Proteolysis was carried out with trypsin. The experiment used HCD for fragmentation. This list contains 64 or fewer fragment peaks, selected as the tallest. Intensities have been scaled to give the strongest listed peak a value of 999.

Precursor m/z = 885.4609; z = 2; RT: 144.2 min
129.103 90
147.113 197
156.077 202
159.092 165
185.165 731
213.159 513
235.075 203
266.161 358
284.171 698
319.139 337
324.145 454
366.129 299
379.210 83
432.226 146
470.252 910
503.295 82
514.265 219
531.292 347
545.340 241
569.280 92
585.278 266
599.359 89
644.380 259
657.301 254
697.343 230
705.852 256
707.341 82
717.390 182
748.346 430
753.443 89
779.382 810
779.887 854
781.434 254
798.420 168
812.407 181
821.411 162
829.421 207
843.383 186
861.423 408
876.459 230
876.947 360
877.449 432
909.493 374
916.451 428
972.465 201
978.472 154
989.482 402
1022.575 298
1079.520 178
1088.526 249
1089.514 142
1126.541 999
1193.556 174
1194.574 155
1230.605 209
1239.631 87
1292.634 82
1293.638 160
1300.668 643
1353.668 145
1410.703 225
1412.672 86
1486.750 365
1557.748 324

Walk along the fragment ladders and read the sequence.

The precursor ion at m/z 885.4609 carries charge 2+, so its neutral mass is 1768.907 Da.

From a start of water plus a proton (19.018), the y ions read from the C-terminal end:
y1 147.113: +128.095 = K
y2 284.171: +137.058 = H
y3 470.252: +186.081 = W
y4 585.278: +115.026 = D
y5 748.346: +163.068 = Y
y6 861.423: +113.077 = L/I
y7 989.482: +128.059 = Q
y8 1126.541: +137.059 = H
y9 1239.631: +113.090 = L/I
y10 1353.668: +114.037 = N
y11 1410.703: +57.035 = G
From the last y ion to the intact peptide (MH+): 359.21 = an open gap

From the N-terminus, the b series, with one proton (1.007) as its origin:
b2 213.159: +212.152 = a gap that could be L/I + V
b? 531.292: +318.133 = an open gap
b? 644.380: +113.088 = L/I
b? 781.434: +137.054 = H
b? 909.493: +128.059 = Q
b? 1022.575: +113.082 = L/I
b? 1300.668: +278.093 = a gap that could be D + Y, or F + M, or M + M(+15.99)
b? 1486.750: +186.082 = W
From the last b ion to the whole peptide (MH+ - H2O): 265.15 = a gap that could be H + K

The complement of y 1410.703 lies 147.06 from b 213.159: F

That gives <gap 212.152>FGNLHQLYDWHK; these steps do not settle the rest. Read L as L or I.

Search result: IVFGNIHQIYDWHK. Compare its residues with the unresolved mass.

The gap of 212.152 is IV, calculated 212.152.
Total: 1768.905 Da calculated, 1768.907 Da from the precursor.

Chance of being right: 0.99
Interpreted peaks:
129.103: y1-H2O
147.113: y1
159.092: immonium W
185.165: a2
213.159: b2
266.161: y2-H2O
284.171: y2
319.139: int(FGN)
324.145: int(WH)
379.210: int(IHQ)
432.226: int(FGNI)
470.252: y3
503.295: a5
514.265: b5-NH3
531.292: b5
585.278: y4
644.380: b6
697.343: y11-NH3^2
705.852: y11^2
748.346: y5
753.443: a7
779.382: y12^2
779.887: y12^2+i
781.434: b7
812.407: b13^2
861.423: y6
876.459: prec-H2O^2
876.947: prec-NH3^2
877.449: prec-NH3^2+i
909.493: b8
972.465: y7-NH3
989.482: y7
1022.575: b9
1126.541: y8
1239.631: y9
1300.668: b11
1353.668: y10
1410.703: y11
1486.750: b12
1557.748: y12